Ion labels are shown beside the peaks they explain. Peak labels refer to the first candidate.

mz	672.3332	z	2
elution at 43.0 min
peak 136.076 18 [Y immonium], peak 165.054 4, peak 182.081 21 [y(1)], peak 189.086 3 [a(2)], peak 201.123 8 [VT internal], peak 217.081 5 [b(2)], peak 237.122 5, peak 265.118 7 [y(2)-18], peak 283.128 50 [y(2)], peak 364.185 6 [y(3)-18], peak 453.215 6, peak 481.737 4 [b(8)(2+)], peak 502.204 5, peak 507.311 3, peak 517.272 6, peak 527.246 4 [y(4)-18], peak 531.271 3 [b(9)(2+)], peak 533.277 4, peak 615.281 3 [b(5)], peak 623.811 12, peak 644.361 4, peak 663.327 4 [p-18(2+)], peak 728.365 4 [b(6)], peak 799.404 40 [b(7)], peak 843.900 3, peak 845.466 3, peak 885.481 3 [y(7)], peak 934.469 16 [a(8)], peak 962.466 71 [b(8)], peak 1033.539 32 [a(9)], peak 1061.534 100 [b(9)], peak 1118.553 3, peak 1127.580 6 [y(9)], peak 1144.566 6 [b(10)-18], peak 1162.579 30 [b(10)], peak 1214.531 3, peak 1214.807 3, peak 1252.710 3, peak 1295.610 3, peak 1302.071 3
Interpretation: SENQRLAYVTY, 99%
Mass error: +0.1 ppm
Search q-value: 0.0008
Organism: Homo sapiens
Precursor neutral mass: 1342.652 Da

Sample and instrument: The sample derives from Homo sapiens. Experimental condition: strain: C8166; material: T cell line cells; treatment: HIV-1 IIIB infection; extract: HLA class I-bound peptides (W6/32 immunoprecipitation). The workflow contained no protease digestion step. Spectra from Orbitrap Fusion Lumos.